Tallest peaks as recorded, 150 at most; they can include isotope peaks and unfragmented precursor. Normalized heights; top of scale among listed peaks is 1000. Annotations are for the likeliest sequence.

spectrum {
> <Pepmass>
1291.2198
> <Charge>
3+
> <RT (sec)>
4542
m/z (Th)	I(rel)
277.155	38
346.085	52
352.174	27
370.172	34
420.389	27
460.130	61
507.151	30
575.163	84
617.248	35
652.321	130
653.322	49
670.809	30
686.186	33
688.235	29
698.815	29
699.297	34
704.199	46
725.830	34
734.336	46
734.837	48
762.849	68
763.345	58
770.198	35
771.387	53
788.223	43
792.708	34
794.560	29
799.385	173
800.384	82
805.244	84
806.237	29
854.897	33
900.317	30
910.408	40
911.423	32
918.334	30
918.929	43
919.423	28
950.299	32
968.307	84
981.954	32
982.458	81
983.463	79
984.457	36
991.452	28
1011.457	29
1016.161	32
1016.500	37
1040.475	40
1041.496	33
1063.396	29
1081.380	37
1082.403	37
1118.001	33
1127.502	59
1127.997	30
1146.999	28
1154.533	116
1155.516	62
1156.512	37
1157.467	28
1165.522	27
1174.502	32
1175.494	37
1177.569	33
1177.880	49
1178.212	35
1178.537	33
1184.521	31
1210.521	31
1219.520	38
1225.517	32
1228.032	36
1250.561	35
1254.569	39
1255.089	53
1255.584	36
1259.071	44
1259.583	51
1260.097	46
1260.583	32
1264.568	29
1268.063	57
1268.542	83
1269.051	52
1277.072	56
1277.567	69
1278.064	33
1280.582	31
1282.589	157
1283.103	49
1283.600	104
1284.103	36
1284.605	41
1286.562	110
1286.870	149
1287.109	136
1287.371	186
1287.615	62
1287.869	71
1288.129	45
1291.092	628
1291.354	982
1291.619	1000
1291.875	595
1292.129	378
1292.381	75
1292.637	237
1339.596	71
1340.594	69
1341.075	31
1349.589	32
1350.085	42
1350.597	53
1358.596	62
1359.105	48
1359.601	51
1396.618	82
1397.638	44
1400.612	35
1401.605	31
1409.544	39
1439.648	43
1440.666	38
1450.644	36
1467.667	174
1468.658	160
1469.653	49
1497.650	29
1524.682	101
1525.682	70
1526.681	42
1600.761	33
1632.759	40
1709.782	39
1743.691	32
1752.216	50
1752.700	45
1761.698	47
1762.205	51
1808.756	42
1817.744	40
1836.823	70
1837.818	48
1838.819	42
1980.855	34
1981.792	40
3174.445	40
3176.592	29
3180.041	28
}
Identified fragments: b6 (652.321), b7 (799.385), b10 (1040.475), b11 (1154.533), b12 (1282.589), b13 (1339.596), b14 (1396.618), b14 2+ (698.815), b15 (1467.667), b15 2+ (734.336), b16 (1524.682), b16 2+ (762.849), b18 2+ (854.897), b19 (1836.823), b19 2+ (918.929), b21 (1980.855), b26 2+ (1155.516), b29 2+ (1277.072), b30 2+ (1358.596), b12-H2O (1264.568), b15-NH3 (1450.644), b15-NH3 2+ (725.830), b19-NH3 2+ (910.408), b21-H2O 2+ (981.954), b25-H2O 2+ (1118.001), b26-NH3 2+ (1146.999), b27-NH3 2+ (1175.494), b29-H2O 2+ (1268.063), b29-NH3 2+ (1268.542), b30-H2O 2+ (1349.589), b31-NH3 2+ (1400.612), b37-NH3 2+ (1752.216), b38-NH3 2+ (1808.756), a7 (771.387), int LY (277.155), int DDD (346.085), int GPSQ (370.172), int DNDD (460.130), b6 isotope (653.322), b15 2+ isotope (734.837), b16 2+ isotope (763.345), b7 isotope (800.384), b19 2+ isotope (919.423), b29-NH3 2+ isotope (1269.051), b29 2+ isotope (1277.567), b29 2+ 2nd isotope (1278.064), b12 isotope (1283.600), b12 2nd isotope (1284.605), b13 isotope (1340.594), b30-H2O 2+ isotope (1350.085), b30-H2O 2+ 2nd isotope (1350.597), b30 2+ isotope (1359.105), b30 2+ 2nd isotope (1359.601), b15 isotope (1468.658), b15 2nd isotope (1469.653), b16 isotope (1525.682), b16 2nd isotope (1526.681), b19 isotope (1837.818), b19 2nd isotope (1838.819)
Candidates:
  GFGSFRFPSGNQGGAGPSQGSGGGTGGSVYTEDNDDDLYG - high
Mods: none
Monoisotopic mass: 3870.6266 Da
Precursor error: +2.8 ppm
Backbone bonds with an ion: 15 of 39
Protein: Transitional endoplasmic reticulum ATPase (VCP, P55072)
Location: 767-806

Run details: Sample: Homo sapiens. The sample: strain: HEK293; material: cell lysate; extract: GFP-Trap affinity pull-down. Digest: trypsin. Fragment spectra were generated by HCD and measured on Q Exactive HF-X.